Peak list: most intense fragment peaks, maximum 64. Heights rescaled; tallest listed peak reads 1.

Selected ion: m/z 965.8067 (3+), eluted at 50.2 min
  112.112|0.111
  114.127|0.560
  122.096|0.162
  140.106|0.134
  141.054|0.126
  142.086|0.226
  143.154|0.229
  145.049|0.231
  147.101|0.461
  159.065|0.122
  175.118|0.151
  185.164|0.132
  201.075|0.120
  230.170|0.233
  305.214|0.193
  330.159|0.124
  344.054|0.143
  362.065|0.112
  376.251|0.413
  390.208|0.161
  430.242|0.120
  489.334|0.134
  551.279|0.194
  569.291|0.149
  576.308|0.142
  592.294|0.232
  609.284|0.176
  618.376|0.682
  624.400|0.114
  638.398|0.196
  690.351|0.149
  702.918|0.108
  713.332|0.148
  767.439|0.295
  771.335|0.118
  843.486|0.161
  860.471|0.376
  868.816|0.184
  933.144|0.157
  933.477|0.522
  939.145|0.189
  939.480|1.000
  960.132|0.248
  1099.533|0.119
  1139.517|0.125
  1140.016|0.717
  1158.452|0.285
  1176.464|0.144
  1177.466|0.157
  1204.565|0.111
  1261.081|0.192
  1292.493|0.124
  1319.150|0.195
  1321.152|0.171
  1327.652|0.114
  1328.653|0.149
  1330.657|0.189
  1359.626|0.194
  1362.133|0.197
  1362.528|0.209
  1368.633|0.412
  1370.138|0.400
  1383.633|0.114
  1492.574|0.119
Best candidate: [TMTpro]-AIEPQK[TMTpro]EEADENY[Phospho]NSVNTR (secure, 99%)
Modified residues: a TMTpro tag on the N-terminus, a TMTpro tag on K6 and phosphorylation on Y13
Calculated mass: 2894.3944 Da
Precursor error: +1.3 ppm
Bond coverage: 12 of 18
From protein: Syntaxin-4 (STX4, Q12846)
Location: 103-121
Identified fragments: {"618.38": "b3", "376.25": "b1", "860.47": "b10(2+)", "767.44": "b8(2+)", "1158.45": "y9-H2O", "960.13": "prec-NH3(3+)", "1362.53": "y11", "638.40": "b6(2+)", "305.21": "cleaved tag", "390.21": "y3", "843.49": "b5", "1177.47": "y9 isotope", "933.14": "prec-H3PO4(3+)", "175.12": "y1", "690.35": "y6", "1176.46": "y9", "576.31": "y5", "489.33": "b2", "1139.52": "y16(2+)", "702.92": "b7(2+)"}

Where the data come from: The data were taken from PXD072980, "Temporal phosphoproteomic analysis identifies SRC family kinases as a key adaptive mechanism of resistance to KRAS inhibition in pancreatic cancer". The specimen is from Homo sapiens. Protein digestion was performed with trypsin. For these measurements the instrument was Orbitrap Exploris 480 and fragmentation was done by HCD.